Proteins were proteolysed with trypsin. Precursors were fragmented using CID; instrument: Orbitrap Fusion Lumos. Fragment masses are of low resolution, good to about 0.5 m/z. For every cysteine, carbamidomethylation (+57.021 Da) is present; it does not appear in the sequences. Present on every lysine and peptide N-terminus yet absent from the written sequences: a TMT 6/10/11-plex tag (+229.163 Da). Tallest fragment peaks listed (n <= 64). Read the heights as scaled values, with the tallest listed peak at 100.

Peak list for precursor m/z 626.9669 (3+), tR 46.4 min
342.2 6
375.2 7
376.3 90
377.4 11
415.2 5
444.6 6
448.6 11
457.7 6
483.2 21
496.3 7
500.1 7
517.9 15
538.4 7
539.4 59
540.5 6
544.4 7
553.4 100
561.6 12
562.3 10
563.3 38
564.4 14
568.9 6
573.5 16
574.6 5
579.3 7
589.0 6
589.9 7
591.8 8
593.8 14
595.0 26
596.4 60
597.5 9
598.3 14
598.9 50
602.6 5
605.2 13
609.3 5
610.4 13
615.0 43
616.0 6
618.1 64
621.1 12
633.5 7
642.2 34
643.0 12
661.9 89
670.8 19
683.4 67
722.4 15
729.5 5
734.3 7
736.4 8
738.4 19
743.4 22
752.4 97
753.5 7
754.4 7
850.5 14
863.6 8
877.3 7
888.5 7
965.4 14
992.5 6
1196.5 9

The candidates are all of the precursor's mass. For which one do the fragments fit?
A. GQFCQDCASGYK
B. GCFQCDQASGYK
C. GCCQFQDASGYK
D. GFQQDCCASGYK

A - GQFCQDCASGYK.

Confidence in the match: very strong, 99%
Fragment annotation: y4²⁺ 342.2, y1 376.3, y1 isotope 377.4, b2 415.2, y6²⁺ 457.7, b6²⁺ 483.2, y2 539.4, y2 isotope 540.5, b3-H2O 544.4, b3 562.3, b7²⁺ 563.3, b8-H2O²⁺ 589.9, y3 596.4, y3 isotope 597.5, b8²⁺ 598.9, parent-H2O³⁺ 621.1, b9-H2O²⁺ 633.5, b9²⁺ 642.2, b10-H2O²⁺ 661.9, b10²⁺ 670.8, y4 683.4, b4 722.4, y5-H2O 736.4, b11-H2O²⁺ 743.4, b11²⁺ 752.4, y5 754.4, b5 850.5, b6 965.4, b8 1196.5